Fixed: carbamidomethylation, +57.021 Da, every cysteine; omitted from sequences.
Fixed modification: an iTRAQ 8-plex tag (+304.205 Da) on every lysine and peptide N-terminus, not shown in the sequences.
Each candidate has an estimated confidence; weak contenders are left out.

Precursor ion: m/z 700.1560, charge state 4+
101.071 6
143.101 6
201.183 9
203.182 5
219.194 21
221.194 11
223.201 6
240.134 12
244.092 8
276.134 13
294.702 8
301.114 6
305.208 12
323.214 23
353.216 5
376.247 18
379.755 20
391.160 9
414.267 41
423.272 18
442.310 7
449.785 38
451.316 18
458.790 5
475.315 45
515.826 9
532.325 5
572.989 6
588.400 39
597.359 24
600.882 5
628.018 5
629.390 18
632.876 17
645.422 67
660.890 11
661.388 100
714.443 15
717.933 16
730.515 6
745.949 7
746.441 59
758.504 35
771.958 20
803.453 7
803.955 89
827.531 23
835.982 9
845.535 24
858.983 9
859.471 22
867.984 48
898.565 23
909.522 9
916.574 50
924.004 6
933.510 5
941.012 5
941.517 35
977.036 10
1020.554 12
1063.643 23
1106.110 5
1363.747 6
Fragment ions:
451.316 y1
442.310 y2++
515.826 y3++
597.359 y4++
632.876 y5++
661.388 y6++
717.933 y7++
746.441 y8++
803.955 y9++
867.984 y10++
941.517 y11++
628.018 y11+++
977.036 y12++
1020.554 y13++
376.247 b1
475.315 b2
588.400 b3
645.422 b4
758.504 b5
845.535 b6
916.574 b7
1063.643 b8
1363.747 b11
600.882 y5-CH4SO++
629.390 y6-CH4SO++
714.443 y8-CH4SO++
771.958 y9-CH4SO++
835.982 y10-CH4SO++
858.983 y10-H2O++
859.471 y10-NH3++
909.522 y11-CH4SO++
827.531 b6-H2O
898.565 b7-H2O
244.092 int(QD)
276.134 int(FQ)
301.114 int(QDG)
391.160 int(FQD)
101.071 Imm-Q
Assignment: AVIGLSAFQDGLGAYM[Oxidation]KK - very strong
Mods: oxidation on M16
Calculated monoisotopic mass: 2796.5976 Da
Backbone bonds with an ion: 17 of 17
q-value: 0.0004
Taxon: Phaeodactylum tricornutum
Observed mass: 2796.595 Da
Order not shown by the fragments: none

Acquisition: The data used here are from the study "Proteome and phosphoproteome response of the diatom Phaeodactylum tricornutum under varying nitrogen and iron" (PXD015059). The sample material stems from Phaeodactylum tricornutum. Sample conditions: material: cells. Proteolysis: trypsin. What were the spectra measured on? LTQ Orbitrap Velos.